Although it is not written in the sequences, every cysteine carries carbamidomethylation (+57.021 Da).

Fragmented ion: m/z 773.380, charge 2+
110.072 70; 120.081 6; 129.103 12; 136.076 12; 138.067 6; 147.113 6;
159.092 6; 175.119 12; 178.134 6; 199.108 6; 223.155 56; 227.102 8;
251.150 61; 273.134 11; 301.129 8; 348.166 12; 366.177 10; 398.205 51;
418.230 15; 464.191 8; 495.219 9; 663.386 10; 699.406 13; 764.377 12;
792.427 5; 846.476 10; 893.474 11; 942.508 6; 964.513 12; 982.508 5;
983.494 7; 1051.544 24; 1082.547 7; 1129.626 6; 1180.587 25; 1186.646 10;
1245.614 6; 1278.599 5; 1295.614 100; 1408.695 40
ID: HLDESATEFEVLR
Certainty: 0.99
Mods: none | Explained intensity: 67% | Bonds covered: 9 of 12 | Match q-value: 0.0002 | Specificity: one end was not made by the enzyme
Annotation: 1295.614 (y11); 110.072 (immonium H); 251.150 (b2); 223.155 (a2); 1408.695 (y12); 1180.587 (y10); 1051.544 (y9); 175.119 (y1); 764.377 (precursor-18^2+); 348.166 (b3-18); 964.513 (y8); 893.474 (y7); 366.177 (b3); 663.386 (y5); 495.219 (b4); 120.081 (immonium F); 792.427 (y6)

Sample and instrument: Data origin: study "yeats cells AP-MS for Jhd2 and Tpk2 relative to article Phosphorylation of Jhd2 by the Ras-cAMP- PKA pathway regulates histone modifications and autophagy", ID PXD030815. The origin of the sample is Saccharomyces cerevisiae. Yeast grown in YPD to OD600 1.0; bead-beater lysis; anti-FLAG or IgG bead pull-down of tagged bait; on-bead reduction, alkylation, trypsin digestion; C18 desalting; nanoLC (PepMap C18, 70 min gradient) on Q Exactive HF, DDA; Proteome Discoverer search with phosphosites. Experimental condition: material: affinity-purified protein complexes from cell lysate; medium: YPD rich medium; time: grown to OD600 1.0; extract: anti-FLAG or IgG bead affinity purification, on-bead trypsin digest. The proteins had been digested by trypsin. Spectra were acquired by HCD fragmentation; the instrument was Q Exactive HF.